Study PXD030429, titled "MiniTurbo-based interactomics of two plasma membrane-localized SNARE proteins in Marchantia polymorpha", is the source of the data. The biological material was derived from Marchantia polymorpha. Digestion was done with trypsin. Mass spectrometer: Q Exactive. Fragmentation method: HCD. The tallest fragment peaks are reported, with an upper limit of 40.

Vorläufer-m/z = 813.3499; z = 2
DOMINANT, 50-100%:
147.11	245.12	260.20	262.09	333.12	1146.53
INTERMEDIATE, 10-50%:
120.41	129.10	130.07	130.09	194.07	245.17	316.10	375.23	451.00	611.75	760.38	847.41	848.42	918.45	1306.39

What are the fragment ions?
mz,ion
147.11,y1 +K
260.20,y2 +L
375.23,y3 +D
760.38,y7
847.41,y8 +S
918.45,y9 +A
1146.53,y11 +NN
262.09,b2 +M[Oxidation]N
333.12,b3 +A
129.10,y1-H2O
130.09,y1-NH3
316.10,b3-NH3

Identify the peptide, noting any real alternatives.
M[Oxidation]NAM[Oxidation]NNASENAADLK [99%]

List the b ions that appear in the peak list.
b2 and b3.